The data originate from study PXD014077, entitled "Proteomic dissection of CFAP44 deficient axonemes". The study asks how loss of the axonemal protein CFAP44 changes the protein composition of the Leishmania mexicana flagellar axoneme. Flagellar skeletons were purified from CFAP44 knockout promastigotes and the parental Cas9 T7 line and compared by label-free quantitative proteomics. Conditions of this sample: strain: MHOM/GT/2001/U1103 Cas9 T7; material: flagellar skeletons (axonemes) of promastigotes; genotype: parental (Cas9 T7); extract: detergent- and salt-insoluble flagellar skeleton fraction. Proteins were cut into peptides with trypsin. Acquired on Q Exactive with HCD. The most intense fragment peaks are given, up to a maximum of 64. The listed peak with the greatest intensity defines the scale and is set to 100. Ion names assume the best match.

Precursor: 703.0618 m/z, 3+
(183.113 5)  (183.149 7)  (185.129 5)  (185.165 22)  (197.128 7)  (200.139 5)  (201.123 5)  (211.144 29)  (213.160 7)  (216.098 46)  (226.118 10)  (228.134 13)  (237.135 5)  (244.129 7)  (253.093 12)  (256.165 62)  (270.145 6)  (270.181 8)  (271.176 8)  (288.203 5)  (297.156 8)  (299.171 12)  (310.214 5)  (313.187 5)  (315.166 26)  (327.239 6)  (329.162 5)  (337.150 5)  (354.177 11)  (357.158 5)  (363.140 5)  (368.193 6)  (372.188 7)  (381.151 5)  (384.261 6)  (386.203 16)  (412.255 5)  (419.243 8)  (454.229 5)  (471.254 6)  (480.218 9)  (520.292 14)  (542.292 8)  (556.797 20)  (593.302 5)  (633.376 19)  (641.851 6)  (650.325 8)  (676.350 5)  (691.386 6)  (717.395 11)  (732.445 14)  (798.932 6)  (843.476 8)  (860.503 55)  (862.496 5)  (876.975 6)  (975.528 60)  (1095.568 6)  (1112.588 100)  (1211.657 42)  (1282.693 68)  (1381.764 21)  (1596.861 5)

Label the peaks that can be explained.
288.20 y2 +LR; 419.24 y3 +M; 520.29 y4 +T; 633.38 y5 +L; 732.45 y6 +V; 860.50 y7 +Q; 975.53 y8 +D; 1112.59 y9 +H; 556.80 y9^2; 1211.66 y10 +V; 1282.69 y11 +A; 641.85 y11^2; 1381.76 y12 +V; 691.39 y12^2; 1596.86 y14 +SQ; 798.93 y14^2; 876.98 y16^2 +GV; 256.17 b3 +AAL; 412.26 b5 +VG; 271.18 y2-NH3; 843.48 y7-NH3; 1095.57 y9-NH3; 384.26 a5; 185.13 int AL; 185.17 int LV-CO; 200.14 int QV-CO; 213.16 int LV; 216.10 int SQ; 226.12 int GVS-H2O; 228.13 int QV; 237.14 int VH; 244.13 int GVS; 253.09 int HD; 270.18 int LVG; 297.16 int VSQ-H2O; 299.17 int QVA; 315.17 int VSQ; 372.19 int GVSQ; 381.15 int HDQ; 386.20 int SQVA; 480.22 int VHDQ

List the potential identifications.
AALVGVSQVAVHDQVLTMLR (0.99)

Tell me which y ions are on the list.
y2, y3, y4, y5, y6, y7, y8, y9, y10, y11, y12, y14 and y16.